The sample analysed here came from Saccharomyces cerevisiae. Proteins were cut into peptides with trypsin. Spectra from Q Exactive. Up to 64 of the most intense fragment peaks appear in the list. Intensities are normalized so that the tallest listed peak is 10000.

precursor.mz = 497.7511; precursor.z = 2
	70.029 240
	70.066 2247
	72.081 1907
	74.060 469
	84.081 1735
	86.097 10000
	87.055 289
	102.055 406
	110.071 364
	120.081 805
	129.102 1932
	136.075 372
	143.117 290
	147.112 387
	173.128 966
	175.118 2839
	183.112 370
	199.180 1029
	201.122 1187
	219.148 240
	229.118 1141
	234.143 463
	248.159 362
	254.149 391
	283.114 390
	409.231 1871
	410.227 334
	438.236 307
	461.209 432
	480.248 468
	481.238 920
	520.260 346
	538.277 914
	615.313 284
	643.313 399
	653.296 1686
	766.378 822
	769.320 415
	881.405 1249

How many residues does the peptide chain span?
Number of residues: 8.

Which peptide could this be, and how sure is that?
IDIDEPHR, 0.99

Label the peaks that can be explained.
70.066 is imm(P) | 86.097 is imm(L/I) | 102.055 is imm(E) | 110.071 is imm(H) | 175.118 is y1+ | 201.122 is a2+ | 229.118 is b2+ | 409.231 is y3+ | 520.260 is y4-H2O+ | 538.277 is y4+ | 653.296 is y5+ | 766.378 is y6+ | 881.405 is y7+

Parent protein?
pH-response regulator protein palF/RIM8 (RIM8, P53179), residues 41 to 48.

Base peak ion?
You are looking at imm(L/I) at m/z 86.097, which corresponds to the immonium ion of leucine or isoleucine.

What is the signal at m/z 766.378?
m/z 766.378 is y6+: the last 6 residues (IDEPHR), charge 1+.